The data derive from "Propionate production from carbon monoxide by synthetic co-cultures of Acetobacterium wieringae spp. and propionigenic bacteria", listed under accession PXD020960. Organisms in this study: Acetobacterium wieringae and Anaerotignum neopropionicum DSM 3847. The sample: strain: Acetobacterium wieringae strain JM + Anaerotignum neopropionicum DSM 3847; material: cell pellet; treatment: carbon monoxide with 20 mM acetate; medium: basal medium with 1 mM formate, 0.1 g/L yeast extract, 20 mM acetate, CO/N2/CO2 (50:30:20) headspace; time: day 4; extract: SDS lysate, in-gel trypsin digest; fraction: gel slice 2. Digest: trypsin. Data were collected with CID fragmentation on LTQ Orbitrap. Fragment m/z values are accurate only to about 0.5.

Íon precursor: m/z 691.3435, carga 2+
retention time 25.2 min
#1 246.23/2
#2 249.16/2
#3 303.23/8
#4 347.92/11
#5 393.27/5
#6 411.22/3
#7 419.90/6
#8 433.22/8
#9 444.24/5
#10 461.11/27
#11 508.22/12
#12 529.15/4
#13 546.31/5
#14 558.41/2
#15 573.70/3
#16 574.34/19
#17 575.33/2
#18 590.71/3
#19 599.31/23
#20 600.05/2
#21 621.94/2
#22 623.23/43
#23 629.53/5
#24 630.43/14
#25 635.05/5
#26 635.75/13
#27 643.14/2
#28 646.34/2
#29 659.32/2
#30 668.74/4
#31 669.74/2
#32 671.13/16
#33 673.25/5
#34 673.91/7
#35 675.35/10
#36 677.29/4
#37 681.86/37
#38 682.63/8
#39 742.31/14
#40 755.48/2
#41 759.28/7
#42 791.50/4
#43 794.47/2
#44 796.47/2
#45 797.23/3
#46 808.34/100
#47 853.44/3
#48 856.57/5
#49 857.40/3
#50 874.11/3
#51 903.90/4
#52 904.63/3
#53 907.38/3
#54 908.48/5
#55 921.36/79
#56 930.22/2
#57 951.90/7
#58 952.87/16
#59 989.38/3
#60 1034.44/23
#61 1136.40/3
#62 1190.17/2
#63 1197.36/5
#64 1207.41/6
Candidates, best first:
1. IAYILNADDM[Oxidation]AR (0.99)
Calculated monoisotopic mass: 1380.6708 Da
Precursor error: +1.2 ppm
Explained intensity: 71%
Bonds covered: 9 of 11
Protein match: Aminotransferase (CLNEO_23410, A0A136WD18)
Residues: 370-381
Protein's organism: Anaerotignum neopropionicum
Observed mass: 1380.672 Da
Stretches of unproven order: I1-A2, N6-A7
Assignments: [(246.23, "y2+"), (347.92, "b3+ or y6++"), (393.27, "y3+"), (433.22, "a4+"), (461.11, "b4+"), (508.22, "y4+"), (546.31, "a5+"), (574.34, "b5+"), (575.33, "b5+ M+1"), (599.31, "y10++"), (623.23, "y5+"), (671.13, "b6-NH3+"), (677.29, "y6-NH3+"), (681.86, "precursor-H2O++"), (742.31, "b7-NH3+"), (759.28, "b7+"), (808.34, "y7+"), (921.36, "y8+"), (989.38, "b9+"), (1034.44, "y9+"), (1136.40, "b10+"), (1197.36, "y10+"), (1207.41, "b11+")]